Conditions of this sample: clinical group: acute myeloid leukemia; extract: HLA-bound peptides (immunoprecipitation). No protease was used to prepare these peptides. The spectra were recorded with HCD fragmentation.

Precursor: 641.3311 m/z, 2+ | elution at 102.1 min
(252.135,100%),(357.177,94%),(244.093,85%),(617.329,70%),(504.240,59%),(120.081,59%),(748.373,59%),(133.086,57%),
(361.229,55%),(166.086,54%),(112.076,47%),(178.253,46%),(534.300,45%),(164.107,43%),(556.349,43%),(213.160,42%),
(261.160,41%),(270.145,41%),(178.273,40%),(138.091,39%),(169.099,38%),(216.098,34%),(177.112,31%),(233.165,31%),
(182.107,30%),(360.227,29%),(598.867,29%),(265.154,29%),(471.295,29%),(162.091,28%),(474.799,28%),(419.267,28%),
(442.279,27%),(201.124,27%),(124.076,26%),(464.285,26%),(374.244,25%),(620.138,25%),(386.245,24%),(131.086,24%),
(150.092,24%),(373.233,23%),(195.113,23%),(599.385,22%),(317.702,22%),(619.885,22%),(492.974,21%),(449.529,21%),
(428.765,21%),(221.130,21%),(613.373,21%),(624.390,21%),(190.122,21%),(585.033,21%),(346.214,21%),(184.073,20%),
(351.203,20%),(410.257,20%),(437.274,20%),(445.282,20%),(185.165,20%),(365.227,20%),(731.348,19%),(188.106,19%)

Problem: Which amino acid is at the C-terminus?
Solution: F, phenylalanine.

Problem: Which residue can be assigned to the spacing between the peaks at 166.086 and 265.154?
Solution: The match is valine (V): gap 99.068, residue mass 99.068.

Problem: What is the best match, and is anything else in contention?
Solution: NEIFLMPATVF, confident, 99%

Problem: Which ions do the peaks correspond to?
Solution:
F immonium: 120.08
y1: 166.09
a2: 216.10
b2: 244.09
int(PAT-H2O): 252.14
y2: 265.15
int(PAT): 270.15
b3: 357.18
int(IFL): 374.24
b4: 504.24
b5: 617.33
b6-NH3: 731.35
b6: 748.37

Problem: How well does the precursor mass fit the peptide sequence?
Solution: The calculated m/z comes out at 641.3310, for an error of +0.1 ppm.

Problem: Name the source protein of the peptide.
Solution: Transmembrane protein 33 (TMEM33, P57088), residues 163 to 173.

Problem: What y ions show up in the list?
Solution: y1 and y2.

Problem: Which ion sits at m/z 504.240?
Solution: The m/z 504.240 peak is b4, meaning the first 4 residues (NEIF), charge 1+.